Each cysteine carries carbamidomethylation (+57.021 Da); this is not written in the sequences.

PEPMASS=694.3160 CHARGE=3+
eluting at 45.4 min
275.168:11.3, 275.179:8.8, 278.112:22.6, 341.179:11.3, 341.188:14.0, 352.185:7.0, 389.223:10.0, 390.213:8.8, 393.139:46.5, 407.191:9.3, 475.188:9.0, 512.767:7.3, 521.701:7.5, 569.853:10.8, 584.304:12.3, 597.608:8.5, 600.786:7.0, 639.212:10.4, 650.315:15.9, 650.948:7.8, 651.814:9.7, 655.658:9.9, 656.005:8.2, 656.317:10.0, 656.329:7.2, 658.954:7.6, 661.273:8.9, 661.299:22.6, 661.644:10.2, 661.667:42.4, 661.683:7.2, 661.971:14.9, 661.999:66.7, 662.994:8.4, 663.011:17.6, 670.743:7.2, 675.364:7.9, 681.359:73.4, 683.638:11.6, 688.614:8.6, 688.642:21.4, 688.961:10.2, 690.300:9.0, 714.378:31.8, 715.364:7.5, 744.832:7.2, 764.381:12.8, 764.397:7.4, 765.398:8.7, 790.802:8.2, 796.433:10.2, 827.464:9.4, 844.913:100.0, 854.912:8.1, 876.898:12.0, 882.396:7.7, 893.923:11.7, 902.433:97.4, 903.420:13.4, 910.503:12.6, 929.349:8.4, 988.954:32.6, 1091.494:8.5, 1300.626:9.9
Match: NYDPYKPLDIT[+79.9663]PPPDQK
Confidence: 80%
Alternatives: NYDPY[+79.9663]KPLDITPPPDQK (5%)
These differ only in where the modification sits.
Source protein: Protein mono-ADP-ribosyltransferase PARP4 (PARP4, Q9UKK3) | Residues: 91-107 | Protein's organism: Homo sapiens
Matched peaks under the best match:
275.168:11.3 "y2", 275.179:8.8 "unassigned", 278.112:22.6 "b2", 341.179:11.3 "y6 2+", 341.188:14.0 "unassigned", 352.185:7.0 "unassigned", 389.223:10.0 "unassigned", 390.213:8.8 "unassigned", 393.139:46.5 "b3", 407.191:9.3 "internal-PPPD", 475.188:9.0 "unassigned", 512.767:7.3 "unassigned", 521.701:7.5 "unassigned", 569.853:10.8 "unassigned", 584.304:12.3 "y5", 597.608:8.5 "unassigned", 600.786:7.0 "unassigned", 639.212:10.4 "unassigned", 650.315:15.9 "unassigned", 650.948:7.8 "unassigned", 651.814:9.7 "b11-H3PO4 2+", 655.658:9.9 "unassigned", 656.005:8.2 "unassigned", 656.317:10.0 "unassigned", 656.329:7.2 "unassigned", 658.954:7.6 "unassigned", 661.273:8.9 "unassigned", 661.299:22.6 "unassigned", 661.644:10.2 "unassigned", 661.667:42.4 "parent-H3PO4 3+", 661.683:7.2 "unassigned", 661.971:14.9 "unassigned", 661.999:66.7 "parent-H3PO4 3+ M+1", 662.994:8.4 "unassigned", 663.011:17.6 "unassigned", 670.743:7.2 "unassigned", 675.364:7.9 "unassigned", 681.359:73.4 "y6", 683.638:11.6 "unassigned", 688.614:8.6 "unassigned", 688.642:21.4 "parent-NH3 3+", 688.961:10.2 "unassigned", 690.300:9.0 "unassigned", 714.378:31.8 "internal-PYKPLD", 715.364:7.5 "unassigned", 744.832:7.2 "unassigned", 764.381:12.8 "unassigned", 764.397:7.4 "y7-H3PO4", 765.398:8.7 "unassigned", 790.802:8.2 "unassigned", 796.433:10.2 "unassigned", 827.464:9.4 "unassigned", 844.913:100.0 "y14 2+", 854.912:8.1 "b15-H3PO4 2+", 876.898:12.0 "unassigned", 882.396:7.7 "unassigned", 893.923:11.7 "y15-NH3 2+", 902.433:97.4 "y15 2+", 903.420:13.4 "unassigned", 910.503:12.6 "unassigned", 929.349:8.4 "unassigned", 988.954:32.6 "unassigned", 1091.494:8.5 "unassigned", 1300.626:9.9 "y11"

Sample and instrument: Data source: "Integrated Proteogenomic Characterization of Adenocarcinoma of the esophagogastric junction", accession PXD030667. Sampled organism(s): Homo sapiens. The sample was digested using trypsin. The data come from autoflex.